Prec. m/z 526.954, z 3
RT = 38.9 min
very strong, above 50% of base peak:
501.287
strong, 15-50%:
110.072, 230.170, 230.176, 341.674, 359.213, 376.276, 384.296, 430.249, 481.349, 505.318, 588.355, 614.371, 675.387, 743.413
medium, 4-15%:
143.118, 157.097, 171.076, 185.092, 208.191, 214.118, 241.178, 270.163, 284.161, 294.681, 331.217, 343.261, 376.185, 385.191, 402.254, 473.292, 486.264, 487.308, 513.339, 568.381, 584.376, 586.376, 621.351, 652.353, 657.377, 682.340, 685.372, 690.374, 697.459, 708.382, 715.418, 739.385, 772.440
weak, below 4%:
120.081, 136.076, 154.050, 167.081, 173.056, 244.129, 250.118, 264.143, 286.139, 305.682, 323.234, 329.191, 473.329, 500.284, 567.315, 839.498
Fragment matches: 501.29 (b(3)), 430.25 (b(2)), 614.37 (b(4)), 376.28 (y(1)), 505.32 (y(2)), 230.17 (cleaved tag), 675.39 (y(4)-CH4SO), 743.41 (b(5)), 588.36 (y(3)-CH4SO), 359.21 (b(1)), 473.29 (a(3)), 586.38 (a(4)), 157.10 (PS-CO internal), 739.39 (y(4)), 487.31 (y(2)-H2O), 772.44 (y(5)-CH4SO), 715.42 (a(5)), 402.25 (a(2)), 331.22 (a(1)), 185.09 (PS internal), 652.35 (y(3)), 167.08 (PS-H2O internal)
Putative peptide: (tmt)-EAALEPSM(ox)EK(tmt) (99%)
Elemental formula: C62[13C]8H117N13[15N]2O23S
Calculated monoisotopic mass: 1577.8377 Da
Explained intensity: 60%
Protein: Growth hormone-inducible transmembrane protein (GHITM, Q9H3K2)
Residues: 64-73
Species: Homo sapiens
Neutral mass: 1577.840 Da
Order not fixed by the main ion series: none

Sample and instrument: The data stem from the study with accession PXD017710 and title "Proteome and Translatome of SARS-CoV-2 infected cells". Material from Homo sapiens was analysed. The proteins underwent trypsin digestion. Spectra from Q Exactive HF, fragmentation method HCD.